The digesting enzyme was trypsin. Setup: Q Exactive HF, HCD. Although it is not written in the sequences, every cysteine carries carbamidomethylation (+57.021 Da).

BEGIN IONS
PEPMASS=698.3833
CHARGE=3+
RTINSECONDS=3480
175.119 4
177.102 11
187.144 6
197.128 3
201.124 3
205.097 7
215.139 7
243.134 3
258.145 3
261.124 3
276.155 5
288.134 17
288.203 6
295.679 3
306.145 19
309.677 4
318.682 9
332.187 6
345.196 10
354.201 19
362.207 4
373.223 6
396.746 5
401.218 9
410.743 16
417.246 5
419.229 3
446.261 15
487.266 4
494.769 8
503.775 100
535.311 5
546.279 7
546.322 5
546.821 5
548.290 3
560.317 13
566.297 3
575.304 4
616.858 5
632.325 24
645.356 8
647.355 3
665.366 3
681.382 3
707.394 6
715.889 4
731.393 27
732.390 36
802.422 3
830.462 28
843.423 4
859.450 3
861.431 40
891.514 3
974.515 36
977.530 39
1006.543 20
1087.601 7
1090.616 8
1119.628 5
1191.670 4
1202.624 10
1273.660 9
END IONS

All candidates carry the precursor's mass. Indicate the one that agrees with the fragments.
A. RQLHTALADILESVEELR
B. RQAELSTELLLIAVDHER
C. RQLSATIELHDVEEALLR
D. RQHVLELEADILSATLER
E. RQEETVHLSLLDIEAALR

A
Matched b and y ions per candidate: 23 for A, 1 for B, 2 for C, 2 for D and 2 for E.

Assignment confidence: high, 99%
Assigned peaks:
- 503.775: b9 2+
- 861.431: y7
- 974.515: y8
- 732.390: y6
- 1006.543: b9
- 354.201: b6 2+
- 410.743: b7 2+
- 446.261: b8 2+
- 560.317: b10 2+
- 345.196: b6-H2O 2+
- 1202.624: y10
- 318.682: b5 2+
- 1273.660: y11
- 645.356: y5
- 494.769: b9-H2O 2+
- 215.139: int(LE-CO)
- 1087.601: y9
- 288.203: y2
- 707.394: b6
- 616.858: b11 2+
- 417.246: y3
- 535.311: b4
- 1119.628: b10
- 175.119: y1
- 309.677: b5-H2O 2+
- 715.889: b13-H2O 2+
- 843.423: y7-H2O
- 243.134: int(LE)
- 891.514: b8
- 681.382: b12 2+
Probable co-eluting peptide: GFTLFVVGEGIEK/2 at m/z 698.38, with b2 205.097, y2 276.155, b3 306.145, b4 419.229, b5 566.297, y5 575.304, y6 632.325, b6 665.366, y7 731.393, y8 830.462, y9 977.530, y10 1090.616, y11 1191.670